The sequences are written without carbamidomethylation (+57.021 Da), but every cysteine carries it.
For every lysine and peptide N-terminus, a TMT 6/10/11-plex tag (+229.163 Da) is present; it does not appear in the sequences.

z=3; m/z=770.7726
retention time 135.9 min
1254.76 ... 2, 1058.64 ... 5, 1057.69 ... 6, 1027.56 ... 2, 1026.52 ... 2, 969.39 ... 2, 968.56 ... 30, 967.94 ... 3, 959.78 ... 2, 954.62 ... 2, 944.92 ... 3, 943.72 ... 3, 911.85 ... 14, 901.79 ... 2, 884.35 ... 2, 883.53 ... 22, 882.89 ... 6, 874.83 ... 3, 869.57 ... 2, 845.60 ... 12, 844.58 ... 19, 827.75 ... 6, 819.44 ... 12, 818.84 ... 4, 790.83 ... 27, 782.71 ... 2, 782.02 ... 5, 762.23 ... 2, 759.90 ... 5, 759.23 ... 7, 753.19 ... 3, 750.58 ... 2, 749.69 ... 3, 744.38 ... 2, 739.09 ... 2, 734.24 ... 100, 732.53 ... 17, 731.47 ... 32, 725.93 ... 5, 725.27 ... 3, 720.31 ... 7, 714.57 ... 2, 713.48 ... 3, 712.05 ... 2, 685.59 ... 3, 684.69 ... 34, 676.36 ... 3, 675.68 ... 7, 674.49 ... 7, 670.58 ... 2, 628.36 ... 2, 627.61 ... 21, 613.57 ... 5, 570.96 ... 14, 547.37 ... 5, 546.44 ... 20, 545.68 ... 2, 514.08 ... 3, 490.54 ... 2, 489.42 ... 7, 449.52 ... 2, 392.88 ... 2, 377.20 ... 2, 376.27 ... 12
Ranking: {"MTHNALENINVIGQGLK": 0.99}
Modifications: only the fixed ones; Formula: C95[13C]8H174N26[15N]2O29S; Error: +1.2 ppm; Explained intensity: 65%; From protein: Transmembrane and coiled-coil domains protein 1 (TMCC1, O94876); Taxon: Homo sapiens; Order not shown by the fragments: M1-E7
Peaks accounted for:
376.27	y1
489.42	y2
546.44	y3
674.49	y4
731.47	y5
844.58	y6
943.72	y7
1057.69	y8
1026.52	b7
570.96	b8^2+
627.61	b9^2+
684.69	b10^2+
734.24	b11^2+
911.85	b15^2+
790.83	b12^2+ or y13-H2O^2+
377.20	y1 13C
490.54	y2 13C
547.37	y3 13C
732.53	y5 13C
845.60	y6 13C

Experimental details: The sample was sourced from Homo sapiens. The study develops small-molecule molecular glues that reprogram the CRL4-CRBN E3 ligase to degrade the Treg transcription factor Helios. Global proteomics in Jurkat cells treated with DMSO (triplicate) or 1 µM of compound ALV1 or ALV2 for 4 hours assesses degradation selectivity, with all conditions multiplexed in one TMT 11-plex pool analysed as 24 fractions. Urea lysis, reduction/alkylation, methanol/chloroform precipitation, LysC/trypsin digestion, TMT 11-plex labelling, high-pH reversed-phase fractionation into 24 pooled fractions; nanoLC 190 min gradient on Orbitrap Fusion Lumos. Conditions of this sample: run type: fraction series; strain: Jurkat; material: cells; health: T-cell acute lymphoblastic leukemia cell line; time: 4 hours; tmt channels: vehicle (DMSO) x3, ALV1 1 µM, ALV2 1 µM; fraction: 10. The peptides come from proteins digested with trypsin. Instrument = Orbitrap Fusion Lumos; fragmentation = CID. Fragment tolerance: 0.5 m/z.